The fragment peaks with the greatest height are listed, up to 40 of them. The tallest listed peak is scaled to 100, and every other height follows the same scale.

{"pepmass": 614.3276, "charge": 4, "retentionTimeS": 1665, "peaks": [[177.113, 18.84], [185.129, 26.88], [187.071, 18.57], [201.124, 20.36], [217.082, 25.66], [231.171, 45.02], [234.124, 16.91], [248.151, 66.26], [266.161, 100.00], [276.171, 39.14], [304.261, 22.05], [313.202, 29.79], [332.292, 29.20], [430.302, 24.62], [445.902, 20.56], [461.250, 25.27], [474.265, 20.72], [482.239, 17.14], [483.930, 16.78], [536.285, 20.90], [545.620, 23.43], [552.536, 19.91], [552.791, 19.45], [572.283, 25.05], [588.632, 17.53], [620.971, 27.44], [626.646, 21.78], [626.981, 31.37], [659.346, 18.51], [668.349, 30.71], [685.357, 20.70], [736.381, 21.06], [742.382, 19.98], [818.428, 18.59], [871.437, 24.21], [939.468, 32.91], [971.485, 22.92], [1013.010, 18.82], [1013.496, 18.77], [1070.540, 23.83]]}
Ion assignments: int. AL 185.129, int. GE 187.071, int. SE 217.082, y2 231.171, b2-H2O 248.151, b2 266.161, int. FK 276.171, y4 430.302, b11(3+) 445.902, int. NFKA 461.250, b4 482.239, b14(3+) 545.620, b15(3+) 588.632, b16(3+) 626.646, b16(3+) M+1 626.981, b11-H2O(2+) 659.346, b11(2+) 668.349, b16(2+) 939.468, b17(2+) 1013.010
Proposed sequence: HKSEVAHRFKDLGEENFKALV
Conf.: 0.90
Lower-ranked matches: none
Modifications: none
Molecular formula: C110H172N32O32
Calculated mass: 2453.2815 Da
Intensity explained: 57%
Bonds covered: 8 of 20
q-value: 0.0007
Source protein: Albumin (ALB, P02768)
Residues: 27-47

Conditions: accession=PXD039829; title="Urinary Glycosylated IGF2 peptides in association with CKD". The sample was sourced from Homo sapiens. Conditions of this sample: material: urine; method: CE-MS/MS, Orbitrap Velos, positive mode, HCD. The experiment did not involve protease digestion of the sample.